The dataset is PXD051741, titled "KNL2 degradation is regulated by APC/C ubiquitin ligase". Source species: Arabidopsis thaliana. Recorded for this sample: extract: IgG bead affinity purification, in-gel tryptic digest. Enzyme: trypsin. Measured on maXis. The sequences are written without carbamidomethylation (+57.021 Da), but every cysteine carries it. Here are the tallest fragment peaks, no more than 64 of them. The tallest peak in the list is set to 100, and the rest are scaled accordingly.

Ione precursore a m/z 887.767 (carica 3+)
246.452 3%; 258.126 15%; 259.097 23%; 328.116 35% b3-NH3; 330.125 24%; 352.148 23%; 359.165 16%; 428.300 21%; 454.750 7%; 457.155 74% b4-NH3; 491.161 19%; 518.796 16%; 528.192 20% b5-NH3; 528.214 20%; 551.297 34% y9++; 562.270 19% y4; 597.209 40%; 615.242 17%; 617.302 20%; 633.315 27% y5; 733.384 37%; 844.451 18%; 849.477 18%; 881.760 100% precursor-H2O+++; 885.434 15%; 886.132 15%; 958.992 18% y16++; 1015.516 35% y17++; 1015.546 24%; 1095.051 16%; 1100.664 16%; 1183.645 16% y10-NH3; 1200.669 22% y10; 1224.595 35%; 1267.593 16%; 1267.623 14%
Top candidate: QSEEASIDDLMELVQQIVAFHMK
Assignment confidence: good
Backbone bonds with an ion: 6 of 22
Source protein: 26S proteasome non-ATPase regulatory subunit 2 homolog A (RPN1A, Q9SIV2)
Organism: Arabidopsis thaliana